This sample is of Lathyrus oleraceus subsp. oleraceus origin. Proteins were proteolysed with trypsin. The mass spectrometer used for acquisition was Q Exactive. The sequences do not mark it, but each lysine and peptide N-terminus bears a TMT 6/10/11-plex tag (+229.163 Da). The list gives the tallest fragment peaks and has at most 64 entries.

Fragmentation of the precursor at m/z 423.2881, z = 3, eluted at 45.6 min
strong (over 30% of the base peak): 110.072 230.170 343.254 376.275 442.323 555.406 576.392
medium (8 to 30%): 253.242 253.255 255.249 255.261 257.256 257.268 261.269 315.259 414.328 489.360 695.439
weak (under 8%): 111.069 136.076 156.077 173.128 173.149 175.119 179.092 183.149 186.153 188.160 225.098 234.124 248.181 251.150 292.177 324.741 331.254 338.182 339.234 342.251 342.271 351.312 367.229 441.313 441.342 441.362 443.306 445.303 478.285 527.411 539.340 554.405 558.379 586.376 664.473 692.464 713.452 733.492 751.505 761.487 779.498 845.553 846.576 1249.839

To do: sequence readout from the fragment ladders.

A neutral mass of 1266.842 Da follows from the precursor at m/z 423.2881 with charge 3+.

The y series goes from the C-terminus, and its starting value is water plus a proton (19.018):
y1 376.275: +357.257 = K(+229.16)
y2 489.360: +113.085 = L/I
y3 576.392: +87.032 = S
y4 713.452: +137.060 = H
Gap between the last y ion and the whole peptide (MH+): 554.40 = a gap that this step does not resolve

Reading from the N-terminal end, the b series starts at a proton (1.007):
b1 343.254: +342.247 = L/I with the terminal +229.16
b2 442.323: +99.069 = V
b3 555.406: +113.083 = L/I
b4 692.464: +137.058 = H
b5 779.498: +87.034 = S
From the last b ion up to MH+ less water: 470.34 = maybe K(+229.16) + L/I; order not shown

The matching sequence is LVLHSLK, which has a calculated mass of 1266.843 Da. The ladders do not distinguish L from I.

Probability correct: 99%
Assignments:
- H immonium, 110.072
- internal-HS, 225.098
- tag ion, 230.170
- internal-LH, 251.150
- a(1), 315.259
- internal-LHS, 338.182
- b(1), 343.254
- y(1), 376.275
- a(2), 414.328
- b(2), 442.323
- y(2), 489.360
- a(3), 527.411
- b(3), 555.406
- y(3)-H2O, 558.379
- y(3), 576.392
- a(4), 664.473
- b(4), 692.464
- y(4)-H2O, 695.439
- y(4), 713.452
- a(5), 751.505
- b(5)-H2O, 761.487
- b(5), 779.498